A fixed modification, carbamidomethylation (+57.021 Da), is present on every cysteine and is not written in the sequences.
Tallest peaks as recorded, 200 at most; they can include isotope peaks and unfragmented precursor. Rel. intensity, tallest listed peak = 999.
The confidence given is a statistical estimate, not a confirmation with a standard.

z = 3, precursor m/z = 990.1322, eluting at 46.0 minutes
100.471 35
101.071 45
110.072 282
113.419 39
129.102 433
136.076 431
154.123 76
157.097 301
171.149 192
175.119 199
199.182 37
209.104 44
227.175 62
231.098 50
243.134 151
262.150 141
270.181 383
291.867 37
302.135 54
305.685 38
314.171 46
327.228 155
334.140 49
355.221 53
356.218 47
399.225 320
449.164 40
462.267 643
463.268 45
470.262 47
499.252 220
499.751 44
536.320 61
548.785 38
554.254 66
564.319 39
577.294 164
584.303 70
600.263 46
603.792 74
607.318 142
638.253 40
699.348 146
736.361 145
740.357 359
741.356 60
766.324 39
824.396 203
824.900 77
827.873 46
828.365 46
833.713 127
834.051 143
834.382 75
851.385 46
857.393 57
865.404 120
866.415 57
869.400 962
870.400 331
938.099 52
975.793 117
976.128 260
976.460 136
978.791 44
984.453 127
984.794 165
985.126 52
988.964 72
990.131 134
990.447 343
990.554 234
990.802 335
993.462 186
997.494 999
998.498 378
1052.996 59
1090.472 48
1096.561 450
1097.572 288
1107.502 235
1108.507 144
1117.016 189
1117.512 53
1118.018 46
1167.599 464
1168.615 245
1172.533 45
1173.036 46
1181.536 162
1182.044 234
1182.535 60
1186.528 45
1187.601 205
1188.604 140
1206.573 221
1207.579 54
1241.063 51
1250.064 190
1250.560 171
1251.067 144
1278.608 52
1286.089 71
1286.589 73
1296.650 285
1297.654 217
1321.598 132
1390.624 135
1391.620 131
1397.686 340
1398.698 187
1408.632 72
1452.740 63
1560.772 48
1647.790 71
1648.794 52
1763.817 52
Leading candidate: [+43.0058]-LLEAHEEQNVDSYTEAVKEYDSISR
Probability: 0.85
Molecular formula: C126H194N34O49
Theoretical neutral mass: 2967.3734 Da
Precursor mass error: +0.5 ppm
Intensity explained: 77%
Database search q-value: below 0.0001
Protein: Alpha-soluble NSF attachment protein (Napa, Q9DB05)
Residues: 247-271
Measured neutral mass: 2967.375 Da
Order not shown by the fragments: S22-I23
Ions assigned:
ion	m/z
y1+	175.119
y2+	262.150
y4+	462.267
y5+	577.294
y6+	740.357
y7+	869.400
y8+	997.494
y8++	499.252
y9+	1096.561
y9++	548.785
y10+	1167.599
y10++	584.303
y11+	1296.650
y12+	1397.686
y12++	699.348
y14+	1647.790
y14++	824.396
y19++	1117.016
y20++	1181.536
y21++	1250.064
y22+++	857.393
y24+++	938.099
b1+	157.097
b2+	270.181
b3+	399.225
b4+	470.262
b5+	607.318
b6+	736.361
b7+	865.404
b8+	993.462
b9+	1107.502
b9++	554.254
b10+	1206.573
b10++	603.792
b11+	1321.598
b12+	1408.632
y7-H2O+	851.385
y20-H2O++	1172.533
y21-H2O++	1241.063
b9-NH3+	1090.472
b12-H2O+	1390.624
b14-H2O++	827.873
a1+	129.102
parent-NH3+++	984.453
parent+++	990.131
int(AH)	209.104
int(TE)	231.098
int(LE)	243.134
int(VDS)	302.135
int(LEA)	314.171
immonium Q	101.071
immonium H	110.072
immonium Y	136.076
y4+ isotope	463.268
y8++ isotope	499.751
y6+ isotope	741.356
y14++ isotope	824.900
b7+ isotope	866.415
y7+ isotope	870.400
parent-NH3+++ isotope	984.794
parent-NH3+++ 2nd isotope	985.126
y8+ isotope	998.498
y9+ isotope	1097.572
b9+ isotope	1108.507
y19++ isotope	1117.512
y19++ 2nd isotope	1118.018
y20-H2O++ isotope	1173.036
y20++ isotope	1182.044
b10+ isotope	1207.579
y21++ isotope	1250.560
y21++ 2nd isotope	1251.067
y11+ isotope	1297.654
b12-H2O+ isotope	1391.620
y12+ isotope	1398.698
y14+ isotope	1648.794

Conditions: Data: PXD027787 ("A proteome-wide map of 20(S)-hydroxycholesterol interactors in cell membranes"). Species of origin: Mus musculus. The proteins had been digested by trypsin. Precursor fragmentation: HCD.